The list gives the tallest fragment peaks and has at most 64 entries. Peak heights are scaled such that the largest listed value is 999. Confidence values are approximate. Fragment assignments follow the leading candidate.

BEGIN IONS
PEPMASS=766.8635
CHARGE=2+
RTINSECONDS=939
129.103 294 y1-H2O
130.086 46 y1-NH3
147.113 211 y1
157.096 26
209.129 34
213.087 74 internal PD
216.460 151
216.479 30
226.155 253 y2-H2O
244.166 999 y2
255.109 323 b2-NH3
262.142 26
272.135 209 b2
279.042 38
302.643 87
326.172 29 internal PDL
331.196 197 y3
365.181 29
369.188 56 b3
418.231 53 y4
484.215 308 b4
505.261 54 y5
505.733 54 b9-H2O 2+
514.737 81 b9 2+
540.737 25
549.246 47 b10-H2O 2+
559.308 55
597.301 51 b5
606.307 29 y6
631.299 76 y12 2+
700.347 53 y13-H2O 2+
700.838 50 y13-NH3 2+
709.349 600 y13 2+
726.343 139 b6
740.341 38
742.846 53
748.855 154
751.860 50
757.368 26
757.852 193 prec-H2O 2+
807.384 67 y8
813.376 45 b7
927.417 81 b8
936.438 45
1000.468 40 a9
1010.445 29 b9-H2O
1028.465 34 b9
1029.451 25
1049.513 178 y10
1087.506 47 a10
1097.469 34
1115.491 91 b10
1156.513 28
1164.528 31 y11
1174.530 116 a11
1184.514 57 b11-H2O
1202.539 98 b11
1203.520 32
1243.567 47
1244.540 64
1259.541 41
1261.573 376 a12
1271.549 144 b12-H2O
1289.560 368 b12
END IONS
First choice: DRPDLESNTSSSPK - firm
Mods: none
Formula: C61H101N19O27
Theoretical neutral mass: 1531.7114 Da
Precursor mass error: +0.7 ppm
Backbone bonds with an ion: 13 of 13
Taxon: Echinococcus multilocularis
Observed mass: 1531.712 Da
Order not shown by the fragments: none

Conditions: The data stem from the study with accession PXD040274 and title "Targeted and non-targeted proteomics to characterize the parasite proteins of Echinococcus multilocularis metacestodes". Species: Echinococcus multilocularis. The sample: material: metacestode vesicle tissue; method: nanoLC C18, Q Exactive, data-dependent label-free. Peptides were produced with trypsin as the protease. These are HCD spectra.